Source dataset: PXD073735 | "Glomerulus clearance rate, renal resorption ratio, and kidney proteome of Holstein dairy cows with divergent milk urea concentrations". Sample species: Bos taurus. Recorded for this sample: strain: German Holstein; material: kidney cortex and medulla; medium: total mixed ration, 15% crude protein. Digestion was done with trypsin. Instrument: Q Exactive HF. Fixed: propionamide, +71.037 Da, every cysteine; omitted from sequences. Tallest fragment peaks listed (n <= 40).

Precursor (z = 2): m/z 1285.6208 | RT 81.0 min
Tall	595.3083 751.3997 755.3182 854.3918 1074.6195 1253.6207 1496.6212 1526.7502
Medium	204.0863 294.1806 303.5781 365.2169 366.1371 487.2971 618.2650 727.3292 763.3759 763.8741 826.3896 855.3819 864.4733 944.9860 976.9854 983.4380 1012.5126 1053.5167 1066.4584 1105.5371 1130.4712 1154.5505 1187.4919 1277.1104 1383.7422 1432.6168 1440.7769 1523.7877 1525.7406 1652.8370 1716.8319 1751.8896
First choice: SSWWAHVEM[+15.9949]GPPDPILGVTEAFK
Confidence: 99%
Not ruled out: none found
Modified residues: oxidation on M9
Monoisotopic mass: 2569.2311 Da
Bonds covered: 14 of 22
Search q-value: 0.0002
Termini: one end was not made by the enzyme
Order not fixed by the main ion series: S1-W3, P11-D13, P14-I15, G17-V18, T19-E20, F22-K23
Assigned peaks: 294.1806 (y(2)), 365.2169 (y(3)), 595.3083 (y(5)), 751.3997 (y(7)), 864.4733 (y(8)), 1074.6195 (y(10)), 1383.7422 (y(13)), 1440.7769 (y(14)), 1716.8319 (y(16)), 976.9854 (y(18)^2+), 1012.5126 (y(19)^2+), 1105.5371 (y(20)^2+), 618.2650 (b(5)), 755.3182 (b(6)), 854.3918 (b(7)), 983.4380 (b(8)), 1130.4712 (b(9)), 1187.4919 (b(10)), 1496.6212 (b(13)), 944.9860 (y(18)-CH4SO^2+), 1432.6168 (b(13)-CH4SO), 727.3292 (a(6)), 1253.6207 (prec-CH4SO^2+), 1277.1104 (prec-NH3^2+)